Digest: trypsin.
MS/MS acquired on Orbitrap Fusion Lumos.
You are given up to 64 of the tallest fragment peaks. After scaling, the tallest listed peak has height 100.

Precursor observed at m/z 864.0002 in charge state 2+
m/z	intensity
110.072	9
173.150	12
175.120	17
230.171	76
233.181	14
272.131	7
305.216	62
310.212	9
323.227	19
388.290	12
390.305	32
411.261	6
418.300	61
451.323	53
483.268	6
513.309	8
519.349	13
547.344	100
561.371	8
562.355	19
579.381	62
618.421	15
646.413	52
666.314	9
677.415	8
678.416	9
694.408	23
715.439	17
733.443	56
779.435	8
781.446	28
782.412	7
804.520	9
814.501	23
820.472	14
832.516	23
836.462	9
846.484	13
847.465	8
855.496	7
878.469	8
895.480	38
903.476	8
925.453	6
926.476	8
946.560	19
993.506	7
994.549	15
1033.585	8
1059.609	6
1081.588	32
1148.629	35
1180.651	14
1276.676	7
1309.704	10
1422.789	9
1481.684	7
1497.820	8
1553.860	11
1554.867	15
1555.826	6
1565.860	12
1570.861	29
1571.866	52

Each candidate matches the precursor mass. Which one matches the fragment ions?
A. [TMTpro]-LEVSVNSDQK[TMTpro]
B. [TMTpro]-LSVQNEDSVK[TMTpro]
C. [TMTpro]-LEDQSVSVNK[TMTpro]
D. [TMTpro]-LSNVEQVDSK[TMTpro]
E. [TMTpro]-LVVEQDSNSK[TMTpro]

Choose A, [TMTpro]-LEVSVNSDQK[TMTpro].

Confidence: near certain, 99%
Peak labels: 451.32 (y1) | 579.38 (y2) | 694.41 (y3) | 781.45 (y4) | 895.48 (y5) | 994.55 (y6) | 1081.59 (y7) | 1180.65 (y8) | 1309.70 (y9) | 418.30 (b1) | 547.34 (b2) | 646.41 (b3) | 733.44 (b4) | 832.52 (b5) | 946.56 (b6) | 1033.59 (b7) | 1148.63 (b8) | 1276.68 (b9) | 561.37 (y2-H2O) | 562.36 (y2-NH3) | 878.47 (y5-NH3) | 715.44 (b4-H2O) | 814.50 (b5-H2O) | 390.31 (a1) | 519.35 (a2) | 618.42 (a3) | 804.52 (a5) | 855.50 (precursor-NH3++) | 305.22 (intact tag)